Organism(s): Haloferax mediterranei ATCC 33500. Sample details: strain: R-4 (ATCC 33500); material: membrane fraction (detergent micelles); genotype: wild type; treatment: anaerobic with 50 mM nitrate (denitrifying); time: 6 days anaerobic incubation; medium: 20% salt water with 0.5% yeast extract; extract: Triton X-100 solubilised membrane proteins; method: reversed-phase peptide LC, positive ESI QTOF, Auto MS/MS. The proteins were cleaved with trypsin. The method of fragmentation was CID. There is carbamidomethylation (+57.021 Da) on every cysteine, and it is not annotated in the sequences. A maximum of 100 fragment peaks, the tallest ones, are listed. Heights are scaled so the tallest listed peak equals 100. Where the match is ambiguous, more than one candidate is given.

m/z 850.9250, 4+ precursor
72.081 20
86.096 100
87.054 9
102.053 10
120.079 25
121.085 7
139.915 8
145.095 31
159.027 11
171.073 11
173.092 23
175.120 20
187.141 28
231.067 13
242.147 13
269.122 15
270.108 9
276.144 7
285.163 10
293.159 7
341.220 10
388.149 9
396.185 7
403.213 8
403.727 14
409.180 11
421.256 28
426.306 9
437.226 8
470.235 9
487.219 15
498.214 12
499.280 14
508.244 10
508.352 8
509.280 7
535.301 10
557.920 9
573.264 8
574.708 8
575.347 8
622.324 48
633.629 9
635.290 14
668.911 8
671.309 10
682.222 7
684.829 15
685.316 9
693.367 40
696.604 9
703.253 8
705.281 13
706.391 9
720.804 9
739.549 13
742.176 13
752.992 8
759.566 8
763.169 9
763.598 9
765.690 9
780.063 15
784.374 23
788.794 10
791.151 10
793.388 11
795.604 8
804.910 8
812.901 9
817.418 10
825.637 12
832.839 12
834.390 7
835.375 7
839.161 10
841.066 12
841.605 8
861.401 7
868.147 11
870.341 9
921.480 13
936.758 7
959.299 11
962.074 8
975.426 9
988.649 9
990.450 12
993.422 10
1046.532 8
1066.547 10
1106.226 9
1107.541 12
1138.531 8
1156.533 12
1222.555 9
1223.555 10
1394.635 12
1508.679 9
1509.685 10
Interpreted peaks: y1 +R = 175.120, y3 +FV = 421.256, y4 +N = 535.301, y5 +S = 622.324, y6 +A = 693.367, y7++ +L = 403.727, y8 +D = 921.480, y10 +DA = 1107.541, y11 +D = 1222.555, y13 +TA = 1394.635, y14 +N = 1508.679, y21++ = 1066.547, b2 +TA = 173.092, b5 +FTS = 508.244, b11-H2O = 990.450, a2 = 145.095, int GAL = 242.147, int GALV = 341.220, imm. V = 72.081, imm. L/I = 86.096, imm. N = 87.054, imm. F = 120.079, y11 M+1 = 1223.555, y14 M+1 = 1509.685
Likeliest peptide: TAFTSGDAGSIFNVAGALVLNTADDADLASNFVR, probability 90%
Elemental formula: C148H230N40O52
Mass error: +3.7 ppm
Share of listed intensity explained: 39%
Cleavages seen: 14 of 33
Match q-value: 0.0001
Organism: Haloferax mediterranei
Neutral mass: 3399.671 Da
Stretches of unproven order: T1-A2, F3-S5, G6-N13, V14-L20, T22-A23, D25-A26, F32-V33